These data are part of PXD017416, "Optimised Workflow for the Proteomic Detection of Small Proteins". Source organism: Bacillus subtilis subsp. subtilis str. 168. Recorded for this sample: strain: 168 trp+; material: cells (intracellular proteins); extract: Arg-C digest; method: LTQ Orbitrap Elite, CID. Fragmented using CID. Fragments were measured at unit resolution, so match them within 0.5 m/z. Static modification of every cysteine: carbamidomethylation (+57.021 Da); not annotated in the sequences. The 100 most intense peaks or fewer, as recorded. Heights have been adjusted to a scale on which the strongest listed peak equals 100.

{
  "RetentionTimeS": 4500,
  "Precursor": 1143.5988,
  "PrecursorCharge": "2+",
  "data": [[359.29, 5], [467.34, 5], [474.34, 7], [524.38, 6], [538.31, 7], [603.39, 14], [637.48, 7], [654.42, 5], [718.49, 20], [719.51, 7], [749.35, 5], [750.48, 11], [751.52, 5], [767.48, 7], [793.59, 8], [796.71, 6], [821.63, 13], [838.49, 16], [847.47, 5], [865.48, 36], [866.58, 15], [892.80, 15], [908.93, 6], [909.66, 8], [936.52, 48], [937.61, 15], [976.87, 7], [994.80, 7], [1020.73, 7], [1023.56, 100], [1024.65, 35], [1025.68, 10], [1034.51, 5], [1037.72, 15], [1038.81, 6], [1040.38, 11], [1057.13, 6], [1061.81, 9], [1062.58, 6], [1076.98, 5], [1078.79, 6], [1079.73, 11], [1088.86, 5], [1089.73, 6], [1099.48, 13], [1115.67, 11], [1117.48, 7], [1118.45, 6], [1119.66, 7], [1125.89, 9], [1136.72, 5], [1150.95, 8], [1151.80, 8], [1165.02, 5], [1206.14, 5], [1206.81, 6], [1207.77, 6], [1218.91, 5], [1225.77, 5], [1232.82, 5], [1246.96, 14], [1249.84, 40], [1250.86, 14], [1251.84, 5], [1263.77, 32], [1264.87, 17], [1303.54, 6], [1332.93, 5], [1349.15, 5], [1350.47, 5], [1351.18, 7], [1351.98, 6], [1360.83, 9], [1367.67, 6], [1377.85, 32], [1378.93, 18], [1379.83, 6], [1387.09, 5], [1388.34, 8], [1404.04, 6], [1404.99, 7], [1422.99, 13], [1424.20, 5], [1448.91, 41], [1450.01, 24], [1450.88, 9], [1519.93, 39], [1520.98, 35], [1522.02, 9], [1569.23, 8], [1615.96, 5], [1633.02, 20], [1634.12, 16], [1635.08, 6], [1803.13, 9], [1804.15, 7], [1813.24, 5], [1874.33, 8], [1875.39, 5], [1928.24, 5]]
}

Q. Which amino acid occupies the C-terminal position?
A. It is arginine (R).

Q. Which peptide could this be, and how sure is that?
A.
  AGAVNAGLLAAQILSAFDEDLAR (confidence 99%)

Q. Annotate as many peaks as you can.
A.
- y9, 1023.56
- y8, 936.52
- y13, 1448.91
- y11, 1249.84
- y14, 1519.93
- y7, 865.48
- y9+i, 1024.65
- y14+i, 1520.98
- b14, 1263.77
- y12, 1377.85
- y13+i, 1450.01
- y6, 718.49
- y15, 1633.02
- y12+i, 1378.93
- b14+i, 1264.87
- b10, 838.49
- y15+i, 1634.12
- y7+i, 866.58
- b12, 1037.72
- y8+i, 937.61
- y11+i, 1250.86
- y5, 603.39
- b10-NH3, 821.63
- b9-NH3, 750.48
- y21^2, 1079.73
- y12-NH3, 1360.83
- y17, 1803.13
- b11, 909.66
- y10-NH3, 1119.66
- b12-NH3, 1020.73
- b9, 767.48
- y6+i, 719.51
- y4, 474.34
- y17+i, 1804.15
- b8-NH3, 637.48
- y19^2, 994.80
- b16-NH3, 1404.99
- b12+i, 1038.81
- b16-H2O, 1404.04
- b7-NH3, 524.38
- y11-NH3, 1232.82
- b9-NH3+i, 751.52
- b8, 654.42
- y3, 359.29
- b20, 1928.24
- b6-NH3, 467.34
- b15-H2O, 1332.93
- y7-H2O, 847.47
- y10, 1136.72
- y15-NH3, 1615.96